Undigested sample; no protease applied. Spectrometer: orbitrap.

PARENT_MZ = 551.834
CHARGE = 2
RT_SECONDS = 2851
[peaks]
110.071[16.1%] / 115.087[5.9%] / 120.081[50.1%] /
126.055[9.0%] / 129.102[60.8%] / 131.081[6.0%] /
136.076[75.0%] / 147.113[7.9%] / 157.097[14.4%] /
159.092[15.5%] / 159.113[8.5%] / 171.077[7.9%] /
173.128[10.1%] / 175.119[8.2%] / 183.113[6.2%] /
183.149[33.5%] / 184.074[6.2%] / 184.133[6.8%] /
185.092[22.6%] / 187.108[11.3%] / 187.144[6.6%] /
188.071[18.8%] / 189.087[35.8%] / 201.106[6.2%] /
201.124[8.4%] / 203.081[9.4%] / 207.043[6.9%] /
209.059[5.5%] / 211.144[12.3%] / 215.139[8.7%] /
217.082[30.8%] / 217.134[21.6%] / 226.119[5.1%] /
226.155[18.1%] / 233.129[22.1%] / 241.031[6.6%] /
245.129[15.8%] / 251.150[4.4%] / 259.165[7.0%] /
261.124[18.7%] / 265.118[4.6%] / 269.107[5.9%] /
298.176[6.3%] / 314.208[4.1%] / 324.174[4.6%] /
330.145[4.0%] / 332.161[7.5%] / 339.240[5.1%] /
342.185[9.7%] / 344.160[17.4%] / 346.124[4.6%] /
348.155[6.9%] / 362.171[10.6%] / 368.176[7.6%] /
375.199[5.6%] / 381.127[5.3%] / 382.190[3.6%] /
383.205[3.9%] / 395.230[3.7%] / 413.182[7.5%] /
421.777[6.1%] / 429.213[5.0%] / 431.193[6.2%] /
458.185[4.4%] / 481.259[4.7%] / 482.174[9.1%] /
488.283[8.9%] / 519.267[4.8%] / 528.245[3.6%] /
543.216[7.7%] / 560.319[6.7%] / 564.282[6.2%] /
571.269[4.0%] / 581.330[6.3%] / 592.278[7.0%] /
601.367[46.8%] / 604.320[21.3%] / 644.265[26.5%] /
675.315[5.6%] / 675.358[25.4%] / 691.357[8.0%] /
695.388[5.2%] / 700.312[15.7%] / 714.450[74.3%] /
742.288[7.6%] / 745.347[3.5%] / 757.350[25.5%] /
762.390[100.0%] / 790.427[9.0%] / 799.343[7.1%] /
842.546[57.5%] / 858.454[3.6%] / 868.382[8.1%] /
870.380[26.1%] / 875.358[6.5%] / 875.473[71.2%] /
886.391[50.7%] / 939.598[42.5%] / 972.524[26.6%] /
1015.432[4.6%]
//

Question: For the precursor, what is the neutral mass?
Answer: Taking the proton mass 1.00728 off the m/z and then multiplying by 2 gives 1101.653 Da.

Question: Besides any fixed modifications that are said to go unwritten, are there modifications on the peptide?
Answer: No.

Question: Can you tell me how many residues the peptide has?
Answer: It contains 9 residues.

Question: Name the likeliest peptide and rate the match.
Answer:
* YPKLILREA (99%)

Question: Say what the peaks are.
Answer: 375.20 [y3], 488.28 [y4], 601.37 [y5], 714.45 [y6], 842.55 [y7], 421.78 [y7 2+], 939.60 [y8], 261.12 [b2], 233.13 [a2], 339.24 [int PKL], 136.08 [Y immonium]